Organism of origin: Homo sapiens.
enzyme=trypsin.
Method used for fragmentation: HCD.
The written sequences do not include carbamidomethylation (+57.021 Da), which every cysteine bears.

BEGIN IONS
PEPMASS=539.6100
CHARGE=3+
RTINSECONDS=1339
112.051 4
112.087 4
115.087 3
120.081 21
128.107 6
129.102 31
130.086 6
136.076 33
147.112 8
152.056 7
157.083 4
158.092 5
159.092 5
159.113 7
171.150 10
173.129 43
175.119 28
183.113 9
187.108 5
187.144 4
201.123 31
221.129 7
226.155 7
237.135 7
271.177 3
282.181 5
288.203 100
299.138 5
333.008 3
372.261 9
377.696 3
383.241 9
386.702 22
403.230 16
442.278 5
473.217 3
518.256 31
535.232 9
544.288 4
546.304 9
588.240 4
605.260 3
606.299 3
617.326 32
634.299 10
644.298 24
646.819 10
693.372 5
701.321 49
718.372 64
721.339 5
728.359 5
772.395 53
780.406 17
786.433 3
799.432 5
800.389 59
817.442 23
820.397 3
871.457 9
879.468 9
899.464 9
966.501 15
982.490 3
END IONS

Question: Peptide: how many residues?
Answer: 15 residues in total.

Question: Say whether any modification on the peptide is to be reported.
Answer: No, none to report.

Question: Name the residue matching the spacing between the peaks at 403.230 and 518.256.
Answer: The residue matching the gap of 115.026 is aspartate (D), residue mass 115.027.

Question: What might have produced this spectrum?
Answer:
- LDRSGDGVVTVDDLR | fairly confident, 90%

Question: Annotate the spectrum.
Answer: y1 at 175.119, y2 at 288.203, y3 at 403.230, y4 at 518.256, y5 at 617.326, y6 at 718.372, y7 at 817.442, b6 at 644.298, b7 at 701.321, b8 at 800.389, b9 at 899.464, y1-NH3 at 158.092, y2-NH3 at 271.177, y7-H2O at 799.432, b10-H2O at 982.490, a2 at 201.123, a8 at 772.395, a9 at 871.457, immonium R-NH3 at 112.087

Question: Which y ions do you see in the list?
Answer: y1, y2, y3, y4, y5, y6 and y7.

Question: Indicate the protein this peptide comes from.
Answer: Calcyphosin (CAPS, Q13938), residues 191 to 205.

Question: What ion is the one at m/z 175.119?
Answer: Assignment for m/z 175.119: y1, i.e. the last residue (R), charge 1+.